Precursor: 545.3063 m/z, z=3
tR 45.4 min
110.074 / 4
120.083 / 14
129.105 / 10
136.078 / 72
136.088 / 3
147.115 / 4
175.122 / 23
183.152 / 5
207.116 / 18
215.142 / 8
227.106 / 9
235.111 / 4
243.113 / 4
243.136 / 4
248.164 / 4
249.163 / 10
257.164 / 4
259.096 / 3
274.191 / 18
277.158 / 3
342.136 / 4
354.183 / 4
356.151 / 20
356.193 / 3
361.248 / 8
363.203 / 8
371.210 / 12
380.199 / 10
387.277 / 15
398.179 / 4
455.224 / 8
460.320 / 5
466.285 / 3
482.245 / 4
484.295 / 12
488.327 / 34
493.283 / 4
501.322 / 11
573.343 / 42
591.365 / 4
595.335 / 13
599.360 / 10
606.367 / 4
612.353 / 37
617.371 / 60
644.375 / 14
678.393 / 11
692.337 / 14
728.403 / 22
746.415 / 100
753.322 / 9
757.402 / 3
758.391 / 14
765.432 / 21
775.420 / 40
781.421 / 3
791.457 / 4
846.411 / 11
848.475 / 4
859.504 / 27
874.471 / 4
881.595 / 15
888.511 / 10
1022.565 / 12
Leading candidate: KNQLQYLEETLVR - confident
PTMs: none
Molecular formula: C72H120N20O23
From protein: Outer dynein arm-docking complex subunit 3 (ODAD3, A5D8V7)
Position in protein: 280-292
Species: Homo sapiens
Measured neutral mass: 1632.897 Da
Marked peaks: y1 at 175.122; y2 at 274.191; y3 at 387.277; y4 at 488.327; y5 at 617.371; y6 at 746.415; y7 at 859.504; y8 at 1022.565; b3 at 371.210; b4 at 484.295; b5 at 612.353; b6 at 775.420; b7 at 888.511; y2-NH3 at 257.164; y5-H2O at 599.360; y6-H2O at 728.403; b3-NH3 at 354.183; b4-H2O at 466.285; b6-NH3 at 758.391; TL internal at 215.142; NQ internal at 243.113; LE internal at 243.136; YL-CO internal at 249.163; EE internal at 259.096; YL internal at 277.158; immonium Y at 136.078

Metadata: Biological source: Homo sapiens. Acquired with HCD fragmentation.